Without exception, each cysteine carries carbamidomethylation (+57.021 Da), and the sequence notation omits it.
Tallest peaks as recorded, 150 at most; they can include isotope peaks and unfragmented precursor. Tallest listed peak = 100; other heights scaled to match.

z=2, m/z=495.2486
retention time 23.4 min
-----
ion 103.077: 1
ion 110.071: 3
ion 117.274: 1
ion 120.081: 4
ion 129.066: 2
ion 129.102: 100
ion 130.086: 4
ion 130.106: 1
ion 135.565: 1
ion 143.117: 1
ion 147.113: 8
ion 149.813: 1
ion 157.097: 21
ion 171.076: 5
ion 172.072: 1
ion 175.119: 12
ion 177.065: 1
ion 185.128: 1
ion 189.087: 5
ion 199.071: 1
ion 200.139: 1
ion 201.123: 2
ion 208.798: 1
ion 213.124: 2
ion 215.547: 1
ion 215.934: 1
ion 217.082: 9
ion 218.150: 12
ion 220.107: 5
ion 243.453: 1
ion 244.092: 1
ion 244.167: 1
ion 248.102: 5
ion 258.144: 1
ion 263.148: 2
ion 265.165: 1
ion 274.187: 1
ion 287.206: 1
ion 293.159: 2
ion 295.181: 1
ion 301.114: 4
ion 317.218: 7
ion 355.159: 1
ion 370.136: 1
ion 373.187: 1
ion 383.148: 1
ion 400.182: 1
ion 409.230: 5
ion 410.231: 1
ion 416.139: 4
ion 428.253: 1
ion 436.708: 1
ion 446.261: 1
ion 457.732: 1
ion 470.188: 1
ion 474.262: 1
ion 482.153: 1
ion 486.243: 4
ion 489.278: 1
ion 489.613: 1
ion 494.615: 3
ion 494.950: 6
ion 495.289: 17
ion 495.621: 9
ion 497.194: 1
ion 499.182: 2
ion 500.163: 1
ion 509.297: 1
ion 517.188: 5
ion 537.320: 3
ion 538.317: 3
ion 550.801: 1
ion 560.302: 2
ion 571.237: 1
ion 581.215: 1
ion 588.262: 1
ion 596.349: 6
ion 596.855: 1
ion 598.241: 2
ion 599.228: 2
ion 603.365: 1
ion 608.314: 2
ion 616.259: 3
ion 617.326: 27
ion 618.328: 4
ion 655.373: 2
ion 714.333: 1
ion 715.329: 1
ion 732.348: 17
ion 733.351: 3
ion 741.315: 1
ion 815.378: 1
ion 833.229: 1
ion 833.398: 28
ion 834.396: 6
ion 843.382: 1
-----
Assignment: GVTDGNEVAK
Match probability: 99%
Monoisotopic mass: 988.4825 Da
Error: +0.1 ppm
Intensity explained: 65%
Backbone bonds with an ion: 8 of 9
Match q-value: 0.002
Protein match: Adenosine 5'-monophosphoramidase HINT2 (HINT2, Q9BX68)
Protein positions: 33-42
Stretches of unproven order: G1-V2
Fragment annotation: a2 at 129.102 | y8 at 833.398 | y6 at 617.326 | b2 at 157.097 | y7 at 732.348 | y2 at 218.150 | int. TD at 217.082 | y1 at 147.113 | y3 at 317.218 | y8 M+1 at 834.396 | int. TD-CO at 189.087 | int. GNE at 301.114 | prec-H2O²⁺ at 486.243 | y6 M+1 at 618.328 | y1-NH3 at 130.086 | int. DGNE at 416.139 | y7 M+1 at 733.351 | y5 at 560.302 | y2-NH3 at 201.123 | a2 M+1 at 130.106 | int. GN at 172.072 | y2-H2O at 200.139 | y4 at 446.261 | int. GNEV at 400.182 | b3 at 258.144 | b4-H2O at 355.159 | b9 at 843.382 | int. NE at 244.092 | y9-H2O²⁺ at 457.732 | int. TD-H2O at 199.071 | y4-H2O at 428.253

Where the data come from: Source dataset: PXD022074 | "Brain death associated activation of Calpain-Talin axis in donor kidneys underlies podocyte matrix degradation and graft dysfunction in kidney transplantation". The sample under study is from Homo sapiens. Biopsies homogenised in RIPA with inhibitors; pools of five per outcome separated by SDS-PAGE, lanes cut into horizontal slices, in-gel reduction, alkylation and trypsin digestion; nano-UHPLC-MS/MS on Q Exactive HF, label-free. Sample details: run type: fraction series; material: kidney cortex biopsy, pooled; fraction: gel slice 22. The protease used was trypsin. Measurements were performed with Q Exactive HF as the instrument.